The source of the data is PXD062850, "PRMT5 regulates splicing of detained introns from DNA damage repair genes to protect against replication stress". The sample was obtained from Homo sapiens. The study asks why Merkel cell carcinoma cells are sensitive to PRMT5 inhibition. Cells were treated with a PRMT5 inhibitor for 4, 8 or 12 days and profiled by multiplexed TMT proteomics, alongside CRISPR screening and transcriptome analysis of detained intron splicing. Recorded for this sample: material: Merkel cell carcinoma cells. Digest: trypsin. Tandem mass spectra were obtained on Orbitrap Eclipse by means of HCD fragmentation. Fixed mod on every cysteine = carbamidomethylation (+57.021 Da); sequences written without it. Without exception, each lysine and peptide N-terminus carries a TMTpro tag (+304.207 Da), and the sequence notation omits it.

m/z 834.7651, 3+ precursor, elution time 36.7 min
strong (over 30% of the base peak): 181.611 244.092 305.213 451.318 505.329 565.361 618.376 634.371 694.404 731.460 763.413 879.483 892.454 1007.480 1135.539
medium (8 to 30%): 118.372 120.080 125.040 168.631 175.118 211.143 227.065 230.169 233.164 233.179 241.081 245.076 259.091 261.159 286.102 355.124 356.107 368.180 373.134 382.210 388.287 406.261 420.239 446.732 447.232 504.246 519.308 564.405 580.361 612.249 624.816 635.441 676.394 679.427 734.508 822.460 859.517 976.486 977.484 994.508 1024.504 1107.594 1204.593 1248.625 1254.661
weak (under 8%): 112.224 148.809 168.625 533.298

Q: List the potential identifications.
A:
1. TVEEEDQIFLDGQENK	0.99

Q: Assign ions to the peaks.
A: F immonium (120.080), int. ED-H2O (227.065), int. IF-CO (233.164), int. EE-H2O (241.081), int. DQ (244.092), int. ED (245.076), int. EE (259.091), int. IF (261.159), intact tag (305.213), int. EDQ-H2O (355.124), int. EDQ (373.134), b1 (406.261), y1 (451.318), int. DQIF (504.246), b2 (505.329), y2 (565.361), b3 (634.371), y3-H2O (676.394), y3 (694.404), b4 (763.413), y4 (822.460), y5 (879.483), b5 (892.454), y6-NH3 (977.484), y6 (994.508), b6 (1007.480), y7 (1107.594), b7 (1135.539), b8 (1248.625), y8 (1254.661)